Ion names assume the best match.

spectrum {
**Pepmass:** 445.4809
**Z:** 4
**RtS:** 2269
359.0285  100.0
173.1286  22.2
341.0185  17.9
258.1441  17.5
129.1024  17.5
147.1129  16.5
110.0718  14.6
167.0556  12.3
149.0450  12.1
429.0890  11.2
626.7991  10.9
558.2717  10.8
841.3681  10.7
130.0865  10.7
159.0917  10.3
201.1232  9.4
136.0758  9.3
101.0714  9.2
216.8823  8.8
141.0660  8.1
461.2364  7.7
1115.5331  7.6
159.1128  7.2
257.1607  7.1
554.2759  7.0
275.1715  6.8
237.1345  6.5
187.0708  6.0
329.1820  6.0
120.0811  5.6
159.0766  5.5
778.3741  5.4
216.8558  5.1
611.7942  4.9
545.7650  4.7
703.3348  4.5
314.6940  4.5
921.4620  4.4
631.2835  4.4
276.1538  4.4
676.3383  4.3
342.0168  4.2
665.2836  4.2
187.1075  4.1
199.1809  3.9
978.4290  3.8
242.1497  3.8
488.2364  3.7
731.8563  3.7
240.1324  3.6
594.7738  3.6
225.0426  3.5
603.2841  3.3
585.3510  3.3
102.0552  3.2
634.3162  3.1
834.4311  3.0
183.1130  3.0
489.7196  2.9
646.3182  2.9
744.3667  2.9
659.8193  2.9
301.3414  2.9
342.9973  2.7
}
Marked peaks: 147.1129: y1, 275.1715: y2, 1115.5331: y9, 558.2717: y9++, 626.7991: y10++, 676.3383: y11++, 187.1075: b2, 129.1024: y1-H2O, 130.0865: y1-NH3, 257.1607: y2-H2O, 258.1441: y2-NH3, 731.8563: y12-NH3++, 744.3667: b13-NH3++, 159.1128: a2, 329.1820: internal SLQ, 101.0714: imm Q, 102.0552: imm E, 110.0718: imm H
Top candidate: VSLQVHPDRVEEDQK
Conf.: 90%
Calculated monoisotopic mass: 1777.8959 Da
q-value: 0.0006
From protein: DnaJ homolog subfamily C member 9 (Dnajc9, Q91WN1)
Organism: Mus musculus
Neutral mass: 1777.894 Da
Order not fixed by the main ion series: V1-S2, L3-Q4, P7-D13

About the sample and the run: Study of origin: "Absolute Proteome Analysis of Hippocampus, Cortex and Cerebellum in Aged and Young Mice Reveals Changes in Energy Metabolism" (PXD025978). The sample comes from Mus musculus. Cleaved with trypsin. MS instrument: Q Exactive HF | fragmentation: HCD.